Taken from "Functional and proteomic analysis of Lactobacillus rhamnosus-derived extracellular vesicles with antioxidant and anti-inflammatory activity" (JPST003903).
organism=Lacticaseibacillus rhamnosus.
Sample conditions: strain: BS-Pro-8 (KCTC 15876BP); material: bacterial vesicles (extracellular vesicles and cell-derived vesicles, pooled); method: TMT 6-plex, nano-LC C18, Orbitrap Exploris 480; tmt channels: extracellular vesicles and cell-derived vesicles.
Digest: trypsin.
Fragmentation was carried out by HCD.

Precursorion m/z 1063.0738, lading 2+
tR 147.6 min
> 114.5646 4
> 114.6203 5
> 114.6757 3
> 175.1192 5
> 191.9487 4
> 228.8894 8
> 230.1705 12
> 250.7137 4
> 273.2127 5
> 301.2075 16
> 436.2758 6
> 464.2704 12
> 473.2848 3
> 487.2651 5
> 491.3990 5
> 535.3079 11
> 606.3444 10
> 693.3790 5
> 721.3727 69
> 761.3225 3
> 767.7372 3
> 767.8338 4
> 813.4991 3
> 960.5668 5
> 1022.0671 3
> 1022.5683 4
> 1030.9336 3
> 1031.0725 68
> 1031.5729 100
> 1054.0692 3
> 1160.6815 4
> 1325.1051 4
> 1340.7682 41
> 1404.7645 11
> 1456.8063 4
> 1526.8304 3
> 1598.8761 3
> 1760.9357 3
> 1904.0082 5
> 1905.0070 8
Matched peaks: 175.12 y1, 473.28 y4, 813.50 y8, 960.57 y9, 1160.68 y11, 1404.76 y13, 301.21 b1, 464.27 b2, 535.31 b3, 606.34 b4, 721.37 b5, 1340.77 y13-CH4SO, 1526.83 y15-CH4SO, 1760.94 y17-CH4SO, 273.21 a1, 436.28 a2, 693.38 a5, 1031.07 prec-CH4SO^2, 1054.07 prec-H2O^2, 230.17 tag ion, 1031.57 prec-CH4SO^2+i
Proposed sequence: (+229.16)-AYAADPM(+15.99)SIFGGIIALNR (0.99)
Formula: C93[13C]4H154N23[15N]O27S | Theoretical neutral mass: 2124.1241 Da | Bonds covered: 10 of 17 | Taxon: Lacticaseibacillus rhamnosus | Order taken from the database: P6-M7, S8-I9, G11-I14, A15-N17